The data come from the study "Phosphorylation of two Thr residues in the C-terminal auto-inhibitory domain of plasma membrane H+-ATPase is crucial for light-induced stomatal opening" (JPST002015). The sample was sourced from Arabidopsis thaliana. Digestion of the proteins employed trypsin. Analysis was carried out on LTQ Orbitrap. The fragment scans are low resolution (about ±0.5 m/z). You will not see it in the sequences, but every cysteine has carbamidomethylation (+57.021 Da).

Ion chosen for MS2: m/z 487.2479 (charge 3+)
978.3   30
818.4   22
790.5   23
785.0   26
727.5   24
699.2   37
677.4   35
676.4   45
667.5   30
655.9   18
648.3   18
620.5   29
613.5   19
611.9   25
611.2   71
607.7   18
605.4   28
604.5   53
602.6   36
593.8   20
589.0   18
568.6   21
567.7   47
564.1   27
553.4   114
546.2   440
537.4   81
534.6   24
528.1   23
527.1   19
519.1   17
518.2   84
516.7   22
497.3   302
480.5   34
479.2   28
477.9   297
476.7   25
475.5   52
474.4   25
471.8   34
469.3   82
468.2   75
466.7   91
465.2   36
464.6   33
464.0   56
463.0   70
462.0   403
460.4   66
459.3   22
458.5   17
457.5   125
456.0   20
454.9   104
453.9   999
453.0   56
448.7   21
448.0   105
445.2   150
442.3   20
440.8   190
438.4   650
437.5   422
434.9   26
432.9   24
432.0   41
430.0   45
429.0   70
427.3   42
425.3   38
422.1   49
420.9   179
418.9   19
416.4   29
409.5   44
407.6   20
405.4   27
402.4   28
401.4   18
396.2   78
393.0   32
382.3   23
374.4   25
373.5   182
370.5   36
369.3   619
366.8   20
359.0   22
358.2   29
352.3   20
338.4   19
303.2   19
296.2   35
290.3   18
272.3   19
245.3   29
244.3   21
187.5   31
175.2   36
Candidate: S(ph)PKPSSATAALPPR
ID confidence: 70%
Not ruled out: SPKPS(ph)SATAALPPR (prob. 15%); SPKPSS(ph)ATAALPPR (prob. 5%)
Positional isomers that this scan does not fully resolve.
Species: Arabidopsis thaliana
Marked peaks (top candidate):
m/z 175.2: y1
m/z 369.3: y3
m/z 405.4: b9-H3PO4(2+)
m/z 440.8: b10-H3PO4(2+)
m/z 445.2: b9-H2O(2+)
m/z 497.3: b11-H3PO4(2+)
m/z 537.4: b11-H2O(2+)
m/z 546.2: b11(2+) or b12-H3PO4(2+)
m/z 553.4: y5
m/z 978.3: b10